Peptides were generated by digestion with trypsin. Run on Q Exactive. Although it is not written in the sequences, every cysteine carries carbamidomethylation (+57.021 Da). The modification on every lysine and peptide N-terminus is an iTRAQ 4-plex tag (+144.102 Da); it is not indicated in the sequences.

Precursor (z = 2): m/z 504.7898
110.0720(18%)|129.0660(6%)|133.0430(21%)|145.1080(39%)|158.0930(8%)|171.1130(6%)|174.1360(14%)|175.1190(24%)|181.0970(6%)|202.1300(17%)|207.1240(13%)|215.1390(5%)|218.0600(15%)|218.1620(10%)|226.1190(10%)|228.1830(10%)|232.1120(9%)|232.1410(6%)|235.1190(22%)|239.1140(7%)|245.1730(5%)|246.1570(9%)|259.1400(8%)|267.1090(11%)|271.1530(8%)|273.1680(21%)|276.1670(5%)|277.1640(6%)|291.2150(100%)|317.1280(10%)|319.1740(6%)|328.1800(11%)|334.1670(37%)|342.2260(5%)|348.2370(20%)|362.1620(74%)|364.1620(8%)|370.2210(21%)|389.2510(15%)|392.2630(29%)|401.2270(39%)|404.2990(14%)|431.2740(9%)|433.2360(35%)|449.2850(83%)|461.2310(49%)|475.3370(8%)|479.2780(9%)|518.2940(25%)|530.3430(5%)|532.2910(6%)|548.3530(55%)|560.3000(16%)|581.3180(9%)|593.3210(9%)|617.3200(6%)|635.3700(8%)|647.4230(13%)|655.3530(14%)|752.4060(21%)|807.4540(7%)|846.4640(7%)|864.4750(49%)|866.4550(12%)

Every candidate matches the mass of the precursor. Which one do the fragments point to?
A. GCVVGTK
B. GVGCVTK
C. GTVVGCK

Answer: A (GCVVGTK).

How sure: 99%
Peak labels:
y1+	291.2150
y3+	449.2850
b2+	362.1620
y4+	548.3530
b3+	461.2310
tag ion	145.1080
a2+	334.1670
a3+	433.2360
y2+	392.2630
Imm-C(cam)	133.0430
b1+	202.1300
b4+	560.3000
a1+	174.1360
y5+	647.4230
y3-H2O+	431.2740
y6+	807.4540
b5+	617.3200
y4-H2O+	530.3430